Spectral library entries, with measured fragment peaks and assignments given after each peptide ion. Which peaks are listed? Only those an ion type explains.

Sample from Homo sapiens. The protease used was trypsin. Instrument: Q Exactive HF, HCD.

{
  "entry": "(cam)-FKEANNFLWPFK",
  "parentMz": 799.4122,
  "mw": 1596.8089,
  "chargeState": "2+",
  "productMz": [120.081, 129.102, 130.087, 147.113, 159.092, 177.102, 217.133, 245.128, 294.181, 333.192, 391.234, 462.235, 489.243, 560.290, 577.314, 690.399, 761.356, 837.461, 1021.510, 1065.552, 1136.598, 1265.638, 1393.719],
  "i": [364, 620, 90, 206, 210, 999, 233, 237, 235, 207, 966, 85, 40, 88, 339, 37, 37, 46, 91, 113, 173, 306, 46],
  "ann": ["Imm-F", "y1-H2O", "y1-NH3", "y1", "Imm-W", "a1", "PF-CO internal", "PF internal", "y2", "b2", "y3", "b3", "NNFL internal", "y4-NH3", "y4", "y5", "b6", "y6", "b8", "y8", "y9", "y10", "y11"]
}
ID confidence: probable